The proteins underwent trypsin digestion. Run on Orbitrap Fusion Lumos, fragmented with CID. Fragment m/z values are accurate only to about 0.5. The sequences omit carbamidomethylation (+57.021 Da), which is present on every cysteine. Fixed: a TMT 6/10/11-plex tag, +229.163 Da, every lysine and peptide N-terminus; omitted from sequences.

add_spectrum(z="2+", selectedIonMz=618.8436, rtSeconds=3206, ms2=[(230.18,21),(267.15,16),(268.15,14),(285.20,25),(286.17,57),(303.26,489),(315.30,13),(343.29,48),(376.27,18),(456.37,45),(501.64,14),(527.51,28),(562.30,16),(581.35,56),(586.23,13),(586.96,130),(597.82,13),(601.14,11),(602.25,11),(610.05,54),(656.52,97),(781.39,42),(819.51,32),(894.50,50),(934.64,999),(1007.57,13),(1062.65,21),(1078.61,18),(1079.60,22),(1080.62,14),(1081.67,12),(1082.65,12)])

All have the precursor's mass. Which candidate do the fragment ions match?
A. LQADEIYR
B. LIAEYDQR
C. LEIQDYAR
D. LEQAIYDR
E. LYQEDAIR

Pick B, LIAEYDQR.

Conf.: 99%
Interpreted peaks: {"y2-18": 285.20, "y2-17": 286.17, "y2": 303.26, "a1": 315.30, "b1": 343.29, "b2": 456.37, "b3": 527.51, "y4": 581.35, "prec-18^2": 610.05, "b4": 656.52, "y6": 781.39, "b5": 819.51, "y7": 894.50, "b6": 934.64, "b7": 1062.65}